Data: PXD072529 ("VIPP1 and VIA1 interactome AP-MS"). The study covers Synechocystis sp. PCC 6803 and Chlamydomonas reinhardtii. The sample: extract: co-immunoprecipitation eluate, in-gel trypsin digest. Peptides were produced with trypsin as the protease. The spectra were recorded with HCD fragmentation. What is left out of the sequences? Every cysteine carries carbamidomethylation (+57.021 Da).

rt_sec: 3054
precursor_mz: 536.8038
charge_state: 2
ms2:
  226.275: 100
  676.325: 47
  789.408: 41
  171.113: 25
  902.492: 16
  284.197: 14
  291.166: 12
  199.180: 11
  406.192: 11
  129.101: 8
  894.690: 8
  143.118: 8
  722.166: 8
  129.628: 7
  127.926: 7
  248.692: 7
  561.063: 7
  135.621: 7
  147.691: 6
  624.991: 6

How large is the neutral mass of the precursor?
From (m/z − 1.00728) × 2 we get 1071.593 Da.

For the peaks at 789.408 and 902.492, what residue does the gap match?
The observed gap, 113.084, agrees with the residue mass of leucine or isoleucine (L/I), 113.084.

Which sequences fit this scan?
VAIIGNVDSGK
Match confidence: high

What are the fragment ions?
[(129.10, "y1-H2O"), (143.12, "a2"), (171.11, "b2"), (284.20, "b3"), (291.17, "y3"), (406.19, "y4"), (676.33, "y7"), (789.41, "y8"), (902.49, "y9")]

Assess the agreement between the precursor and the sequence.
Error in ppm: +0.6 (calculated m/z 536.8035).

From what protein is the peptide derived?
Elongation factor Tu, chloroplastic (CHLRE_03g159650v5, A0A2K3DWB3, Chlamydomonas reinhardtii), residues 222 to 232.

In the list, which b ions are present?
b2 and b3.

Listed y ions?
y3, y4, y7, y8 and y9.